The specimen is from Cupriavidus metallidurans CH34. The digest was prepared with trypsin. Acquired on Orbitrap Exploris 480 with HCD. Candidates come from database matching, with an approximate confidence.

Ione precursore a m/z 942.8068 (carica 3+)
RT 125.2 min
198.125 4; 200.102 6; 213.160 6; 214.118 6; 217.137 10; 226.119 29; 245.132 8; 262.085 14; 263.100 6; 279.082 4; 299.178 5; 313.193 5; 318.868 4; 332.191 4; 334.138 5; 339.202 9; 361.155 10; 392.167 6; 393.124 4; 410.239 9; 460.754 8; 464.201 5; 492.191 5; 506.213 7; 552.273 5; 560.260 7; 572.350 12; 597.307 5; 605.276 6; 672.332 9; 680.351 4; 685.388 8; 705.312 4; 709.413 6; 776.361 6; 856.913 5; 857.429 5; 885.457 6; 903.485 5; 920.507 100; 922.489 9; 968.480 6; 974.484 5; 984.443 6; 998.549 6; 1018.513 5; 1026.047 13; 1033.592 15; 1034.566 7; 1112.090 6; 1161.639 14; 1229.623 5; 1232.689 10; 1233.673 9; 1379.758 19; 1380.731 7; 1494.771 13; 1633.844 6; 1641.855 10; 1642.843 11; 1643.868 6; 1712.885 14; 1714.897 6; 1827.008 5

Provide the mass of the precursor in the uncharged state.
Evaluating 3 × (m/z − 1.00728) gives 2825.399 Da.

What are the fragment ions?
y9 (920.51) | PQ internal (226.12) | y13 (1379.76) | y10 (1033.59) | y11 (1161.64) | y16 (1712.89) | M(+15.99)N internal (262.09) | y19^2 (1026.05) | y14 (1494.77) | y6 (572.35) | M(+15.99)NV internal (361.16) | a2 (217.14) | y12 (1232.69) | y15 (1641.86) | PQLA internal (410.24) | PQLAFD internal (672.33) | PQL internal (339.20) | b2 (245.13) | y9^2 (460.75) | b4 (506.21) | b3 (392.17) | b5 (605.28) | AQ internal (200.10) | NV internal (214.12) | b9-17 (984.44) | y7 (709.41) | MM(+15.99)NV internal (492.19) | y9-17 (903.49) | AFD internal (334.14) | PQ-28 internal (198.13) | MM(+15.99) internal (279.08) | MM(+15.99)N internal (393.12)

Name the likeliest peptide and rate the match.
IMM(+15.99)NVGNPQLAFDFAQIPNHGVGLAR 0.95

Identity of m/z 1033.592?
At m/z 1033.592 the ion is y10, which denotes the last 10 residues (IPNHGVGLAR), charge 1+.